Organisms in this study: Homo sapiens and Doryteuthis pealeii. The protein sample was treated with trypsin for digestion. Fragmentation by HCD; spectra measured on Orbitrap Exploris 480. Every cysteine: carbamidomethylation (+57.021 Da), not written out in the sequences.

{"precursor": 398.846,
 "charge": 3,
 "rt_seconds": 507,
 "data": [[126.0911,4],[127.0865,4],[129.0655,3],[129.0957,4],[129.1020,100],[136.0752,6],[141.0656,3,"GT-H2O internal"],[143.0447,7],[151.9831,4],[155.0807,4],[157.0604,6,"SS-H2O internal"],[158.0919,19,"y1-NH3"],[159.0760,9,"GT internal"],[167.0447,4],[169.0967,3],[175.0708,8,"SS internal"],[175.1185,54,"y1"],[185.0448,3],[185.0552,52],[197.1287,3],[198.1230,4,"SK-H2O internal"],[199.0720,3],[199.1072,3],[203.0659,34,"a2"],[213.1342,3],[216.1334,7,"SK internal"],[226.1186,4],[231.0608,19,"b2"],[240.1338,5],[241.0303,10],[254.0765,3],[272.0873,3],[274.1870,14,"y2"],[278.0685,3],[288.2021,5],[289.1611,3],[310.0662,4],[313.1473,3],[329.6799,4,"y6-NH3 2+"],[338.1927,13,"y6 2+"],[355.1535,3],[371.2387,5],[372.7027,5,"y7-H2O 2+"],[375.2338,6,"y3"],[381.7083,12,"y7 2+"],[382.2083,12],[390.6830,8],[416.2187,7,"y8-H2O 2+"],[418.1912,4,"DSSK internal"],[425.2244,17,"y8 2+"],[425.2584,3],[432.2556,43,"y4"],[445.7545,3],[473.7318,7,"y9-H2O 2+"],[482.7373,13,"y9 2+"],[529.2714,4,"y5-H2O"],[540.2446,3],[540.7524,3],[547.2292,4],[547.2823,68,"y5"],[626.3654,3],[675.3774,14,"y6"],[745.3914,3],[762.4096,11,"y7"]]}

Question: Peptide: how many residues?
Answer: Peptide length = 11 residues.

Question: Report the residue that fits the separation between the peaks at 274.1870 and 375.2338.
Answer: Gap: 101.0468 | Match: threonine (T) | Residue mass: 101.0477

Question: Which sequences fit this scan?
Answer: DDDSSKDGTVR
Reliability: 99%

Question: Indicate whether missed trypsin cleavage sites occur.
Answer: The chain stayed uncut after K6, which makes 1.